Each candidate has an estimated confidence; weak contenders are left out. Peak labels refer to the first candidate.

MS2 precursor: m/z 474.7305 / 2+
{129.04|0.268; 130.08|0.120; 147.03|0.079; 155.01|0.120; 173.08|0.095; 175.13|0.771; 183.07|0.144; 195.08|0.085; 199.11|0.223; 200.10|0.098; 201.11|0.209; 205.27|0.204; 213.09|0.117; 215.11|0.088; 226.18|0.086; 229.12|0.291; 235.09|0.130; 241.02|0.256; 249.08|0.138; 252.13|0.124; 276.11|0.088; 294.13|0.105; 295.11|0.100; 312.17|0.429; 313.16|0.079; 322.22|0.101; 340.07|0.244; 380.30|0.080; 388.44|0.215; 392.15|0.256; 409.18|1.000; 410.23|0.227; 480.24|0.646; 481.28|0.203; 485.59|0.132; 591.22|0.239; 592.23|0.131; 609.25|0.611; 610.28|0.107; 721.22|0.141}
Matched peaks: 175.13: y1, 312.17: y2, 409.18: y3, 480.24: y4, 609.25: y5, 241.02: b2, 340.07: b3, 294.13: y2-H2O, 392.15: y3-NH3, 591.22: y5-H2O, 213.09: a2, 410.23: y3 iso1, 481.28: y4 iso1, 610.28: y5 iso1
Likeliest peptide: [-17.0265]-QEVEAPHR, 99%
PTMs: cyclisation to pyroglutamate on the N-terminus; Cleavages seen: 6 of 7; Protein: Protein Shroom2 (Shroom2, A2ALU4); Location: 1136-1143; Species: Mus musculus; Observed mass: 947.446 Da; Order taken from the database: Q1-E2

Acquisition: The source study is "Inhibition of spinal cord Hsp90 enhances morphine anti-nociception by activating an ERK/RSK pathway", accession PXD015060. Source species: Mus musculus. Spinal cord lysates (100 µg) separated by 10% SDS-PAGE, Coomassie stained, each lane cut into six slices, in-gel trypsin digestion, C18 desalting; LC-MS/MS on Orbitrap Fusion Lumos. Sample conditions: material: spinal cord lysate; extract: SDS-PAGE gel slice, in-gel trypsin digest. Instrument used: Orbitrap Fusion Lumos. The fragment scans are low resolution (about ±0.5 m/z).